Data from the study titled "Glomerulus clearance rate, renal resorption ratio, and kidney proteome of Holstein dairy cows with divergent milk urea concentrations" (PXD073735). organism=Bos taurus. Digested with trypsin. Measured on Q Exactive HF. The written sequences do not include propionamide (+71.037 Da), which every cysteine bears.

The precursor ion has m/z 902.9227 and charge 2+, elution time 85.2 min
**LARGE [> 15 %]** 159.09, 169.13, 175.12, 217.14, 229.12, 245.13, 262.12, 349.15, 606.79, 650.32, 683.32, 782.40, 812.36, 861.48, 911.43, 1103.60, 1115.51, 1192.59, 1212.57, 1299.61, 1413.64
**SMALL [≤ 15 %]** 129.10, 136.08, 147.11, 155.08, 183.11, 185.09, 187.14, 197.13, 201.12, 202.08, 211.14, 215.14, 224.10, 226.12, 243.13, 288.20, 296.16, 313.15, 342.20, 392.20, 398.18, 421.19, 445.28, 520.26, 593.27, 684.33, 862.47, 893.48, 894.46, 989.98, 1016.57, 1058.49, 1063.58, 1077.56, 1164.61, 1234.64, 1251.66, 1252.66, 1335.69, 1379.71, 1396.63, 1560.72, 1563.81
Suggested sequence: LMFNSPGFVEYVMDR
Confidence in the match: very high, 99%
Modifications: none | Formula: C82H121N19O23S2 | Calculated monoisotopic mass: 1803.8324 Da | Precursor error: -0.9 ppm | Matched intensity: 53% | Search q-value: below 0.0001 | Protein match: 26S proteasome non-ATPase regulatory subunit 5 (PSMD5, Q0P5A6) | Species: Bos taurus | Residues whose order the peaks leave open: L1-M2, M13-D14
Assigned peaks:
- y1, 175.12
- y3, 421.19
- y4, 520.26
- y5, 683.32
- y6, 812.36
- y7, 911.43
- y8, 1058.49
- y9, 1115.51
- y10, 1212.57
- y10++, 606.79
- y11, 1299.61
- y12, 1413.64
- y13, 1560.72
- b2, 245.13
- b3, 392.20
- b5, 593.27
- y12-NH3, 1396.63
- a2, 217.14
- PG internal, 155.08
- SP internal, 185.09
- VE-CO internal, 201.12
- NS internal, 202.08
- VE internal, 229.12
- FN internal, 262.12
- FNS internal, 349.15
- immonium Y, 136.08
Further peaks fit a co-eluting peptide: AAVPSGASTGIYEALELR/2 at m/z 902.97, with y2 288.20, y7 893.48, y9 1063.58, y11 1251.66, y13 1379.71